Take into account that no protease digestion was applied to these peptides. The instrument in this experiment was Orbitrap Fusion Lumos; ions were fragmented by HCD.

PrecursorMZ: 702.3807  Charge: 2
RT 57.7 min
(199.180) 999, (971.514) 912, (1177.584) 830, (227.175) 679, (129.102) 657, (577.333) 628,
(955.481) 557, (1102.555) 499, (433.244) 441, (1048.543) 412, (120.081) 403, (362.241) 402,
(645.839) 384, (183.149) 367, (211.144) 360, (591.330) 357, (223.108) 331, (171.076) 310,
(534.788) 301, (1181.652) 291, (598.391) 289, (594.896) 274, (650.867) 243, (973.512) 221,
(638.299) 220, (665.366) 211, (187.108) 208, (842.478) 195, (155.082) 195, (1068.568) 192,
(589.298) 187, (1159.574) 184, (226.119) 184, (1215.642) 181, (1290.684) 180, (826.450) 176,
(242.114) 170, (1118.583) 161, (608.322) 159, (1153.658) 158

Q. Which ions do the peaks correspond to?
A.
- F immonium, 120.081
- PL-CO internal, 183.149
- a2, 199.180
- PL internal, 211.144
- y2, 223.108
- b2, 227.175
- y4, 433.244
- b9++, 534.788
- y10++, 589.298
- b10++, 591.330
- y11++, 645.839
- b7, 842.478
- b8, 971.514
- y9, 1048.543
- b9, 1068.568
- a10, 1153.658
- y10-H2O, 1159.574
- y10, 1177.584
- b10, 1181.652

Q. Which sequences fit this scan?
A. ILESDRKEPLFG [secure, 99%]

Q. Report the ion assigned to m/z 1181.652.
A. The peak at m/z 1181.652 is the ion b10, which here means the first 10 residues (ILESDRKEPL), charge 1+.

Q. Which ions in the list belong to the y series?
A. y2, y4, y9, y10 and y11.

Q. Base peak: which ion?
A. m/z 199.180 is due to a2, that is, the first 2 residues (IL), charge 1+, minus CO.

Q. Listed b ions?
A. b2, b7, b8, b9 and b10.